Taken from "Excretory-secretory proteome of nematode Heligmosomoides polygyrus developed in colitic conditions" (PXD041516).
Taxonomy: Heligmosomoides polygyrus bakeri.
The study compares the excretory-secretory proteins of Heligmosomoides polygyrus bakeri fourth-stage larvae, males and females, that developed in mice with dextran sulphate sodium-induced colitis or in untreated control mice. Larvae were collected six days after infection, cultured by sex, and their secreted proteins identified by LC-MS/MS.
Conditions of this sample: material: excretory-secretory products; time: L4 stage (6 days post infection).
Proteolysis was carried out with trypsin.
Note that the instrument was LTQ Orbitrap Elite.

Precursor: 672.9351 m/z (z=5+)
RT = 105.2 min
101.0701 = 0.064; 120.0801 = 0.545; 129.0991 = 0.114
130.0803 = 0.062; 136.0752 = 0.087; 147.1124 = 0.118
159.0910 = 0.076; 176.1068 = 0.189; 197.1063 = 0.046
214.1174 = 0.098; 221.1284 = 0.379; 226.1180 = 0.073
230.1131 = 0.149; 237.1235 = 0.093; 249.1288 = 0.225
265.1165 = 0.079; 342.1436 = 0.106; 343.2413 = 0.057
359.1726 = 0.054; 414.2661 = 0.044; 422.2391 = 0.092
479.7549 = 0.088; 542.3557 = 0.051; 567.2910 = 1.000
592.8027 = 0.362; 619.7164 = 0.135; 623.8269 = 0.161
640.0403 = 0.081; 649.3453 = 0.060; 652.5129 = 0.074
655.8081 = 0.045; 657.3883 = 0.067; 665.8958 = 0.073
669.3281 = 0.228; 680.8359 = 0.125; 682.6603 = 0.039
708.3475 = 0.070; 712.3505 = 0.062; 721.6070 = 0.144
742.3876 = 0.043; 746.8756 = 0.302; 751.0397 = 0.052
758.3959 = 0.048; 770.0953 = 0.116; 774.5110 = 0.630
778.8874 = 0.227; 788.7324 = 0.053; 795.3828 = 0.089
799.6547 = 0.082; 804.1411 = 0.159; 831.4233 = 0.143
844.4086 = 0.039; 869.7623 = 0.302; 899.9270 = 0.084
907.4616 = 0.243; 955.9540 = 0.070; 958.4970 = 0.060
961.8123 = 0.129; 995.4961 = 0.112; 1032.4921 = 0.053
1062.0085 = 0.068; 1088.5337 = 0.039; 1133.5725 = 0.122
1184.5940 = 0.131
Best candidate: FTQTYLDGALKPHLM(ox)SEDIPEDWDKAPVK, probability 0.99
Formula: C152H230N36O48S | Mass error: +0.2 ppm | Explained intensity: 44% | Bonds covered: 15 of 28 | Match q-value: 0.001 | Source protein: protein disulfide-isomerase (HPBE_LOCUS6202, A0A183FHF8) | Position in protein: 378-406 | Organism: Heligmosomoides polygyrus | Stretches of unproven order: F1-Q3, G8-A9, P12-D18, P20-E21, D24-K25, A26-V28
Annotation: y1 +K at 147.1124; y4 +APV at 414.2661; y6 +DK at 657.3883; y7^2+ +W at 422.2391; y8 +D at 958.4970; y8^2+ at 479.7549; y10 +PE at 1184.5940; y10^2+ at 592.8027; y11^2+ +I at 649.3453; y18^2+ at 1062.0085; y18^3+ at 708.3475; y19^3+ +K at 751.0397; y20^3+ +L at 788.7324; y22^3+ +GA at 831.4233; y23^3+ +D at 869.7623; y24^3+ +L at 907.4616; y25^3+ +Y at 961.8123; y26^3+ +T at 995.4961; b18^2+ at 1032.4921; b3-H2O at 359.1726; a2 at 221.1284; prec-H2O^5+ at 669.3281; int TQ at 230.1131; int TY-CO at 237.1235; int TY at 265.1165; immonium Q at 101.0701; immonium F at 120.0801; immonium Y at 136.0752; immonium W at 159.0910